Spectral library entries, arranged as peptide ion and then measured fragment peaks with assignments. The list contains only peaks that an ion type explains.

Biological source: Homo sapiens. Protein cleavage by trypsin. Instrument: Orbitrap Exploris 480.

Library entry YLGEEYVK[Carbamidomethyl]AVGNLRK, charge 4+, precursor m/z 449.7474
[136.076] 999 (immonium Y)
[757.467] 303 (y7)
[249.160] 298 (a2)
[587.362] 282 (y5)
[667.383] 253 (y11²⁺)
[471.796] 215 (y8²⁺)
[159.077] 208 (GE-CO internal)
[187.071] 177 (GE internal)
[602.863] 174 (y10²⁺)
[760.413] 164 (y13²⁺)
[942.586] 157 (y8)
[686.430] 149 (y6)
[521.330] 120 (y9²⁺)
[658.377] 100 (y11-H2O²⁺)
[171.113] 45 (LG internal)
[1041.652] 40 (y9)
[316.114] 38 (GEE internal)
[277.154] 24 (b2)
[259.093] 14 (EE internal)
Assignment confidence: fairly confident

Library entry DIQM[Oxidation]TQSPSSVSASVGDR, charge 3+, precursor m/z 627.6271
[691.337] 999 (y7)
[533.268] 362 (y5)
[604.303] 351 (y6)
[201.124] 327 (a2)
[820.355] 186 (b7)
[175.120] 184 (y1)
[877.437] 182 (y9)
[790.405] 160 (y8)
[964.469] 148 (y10)
[347.168] 141 (y3)
[1061.523] 133 (y11)
[357.177] 95 (b3)
[504.212] 87 (b4)
[802.340] 83 (b7-H2O)
[229.118] 81 (b2)
[673.326] 69 (y7-H2O)
[531.263] 57 (y11²⁺)
[157.097] 55 (VG internal)
[185.090] 47 (SP internal)
[1148.553] 47 (y12)
[587.248] 46 (b5-H2O)
[272.138] 45 (y2-H2O)
[276.101] 42 (QM[Oxidation] internal)
[330.141] 41 (y3-NH3)
[733.316] 41 (b6)
[715.308] 40 (b6-H2O)
[377.150] 40 (QM[Oxidation]T internal)
[1043.510] 36 (y11-H2O)
[187.108] 36 (SV internal)
[167.080] 34 (SP-H2O internal)
[290.146] 18 (y2)
[112.087] 16 (immonium R-NH3)
[249.091] 13 (M[Oxidation]T internal)
[216.099] 13 (QS internal)
Assignment confidence: confident

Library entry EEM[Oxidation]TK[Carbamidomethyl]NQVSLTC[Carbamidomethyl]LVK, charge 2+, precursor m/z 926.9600
[1161.629] 999 (y10)
[894.961] 940 (prec-CH4SO²⁺)
[820.460] 805 (y7)
[917.962] 694 (prec-H2O²⁺)
[1047.587] 393 (y9)
[147.113] 380 (y1)
[620.344] 360 (y5)
[519.296] 296 (y4)
[765.919] 289 (y13-CH4SO²⁺)
[1033.462] 289 (b8)
[1346.746] 273 (y11)
[797.919] 266 (y13²⁺)
[129.101] 222 (y1-H2O)
[1447.795] 213 (y12)
[388.118] 212 (b3-H2O)
[658.812] 207 (b11-H2O²⁺)
[733.424] 206 (y6)
[934.393] 203 (b7)
[130.086] 178 (y1-NH3)
[551.744] 172 (b9-H2O²⁺)
[133.043] 165 (immonium C(cam))
[1015.444] 162 (b8-H2O)
[359.265] 161 (y3)
[406.126] 158 (b3)
[259.091] 157 (b2)
[969.463] 143 (b8-CH4SO)
[806.336] 133 (b6)
[1030.562] 130 (y9-NH3)
[1102.473] 118 (b9-H2O)
[870.397] 118 (b7-CH4SO)
[560.749] 109 (b9²⁺)
[788.329] 106 (b6-H2O)
[1144.604] 104 (y10-NH3)
[375.170] 103 (LTC[Carbamidomethyl] internal)
[608.286] 101 (b10-H2O²⁺)
[1215.563] 96 (b10-H2O)
[1120.494] 92 (b9)
[862.437] 91 (y14²⁺)
[1316.611] 89 (b11-H2O)
[1334.622] 86 (b11)
[667.817] 83 (b11²⁺)
[742.336] 78 (b6-CH4SO)
[274.122] 75 (C[Carbamidomethyl]L internal)
[1233.577] 74 (b10)
[231.095] 74 (a2)
[262.086] 72 (TC[Carbamidomethyl] internal)
[617.292] 69 (b10²⁺)
[715.882] 65 (y12-NH3²⁺)
[287.171] 57 (TK[Carbamidomethyl] internal)
[489.164] 55 (b4-H2O)
[830.438] 55 (y14-CH4SO²⁺)
[1169.576] 53 (b10-CH4SO)
[747.829] 47 (b12²⁺)
[738.822] 46 (b12-H2O²⁺)
[241.084] 46 (b2-H2O)
[467.699] 45 (b7²⁺)
[373.191] 45 (C[Carbamidomethyl]LV internal)
Assignment confidence: fairly confident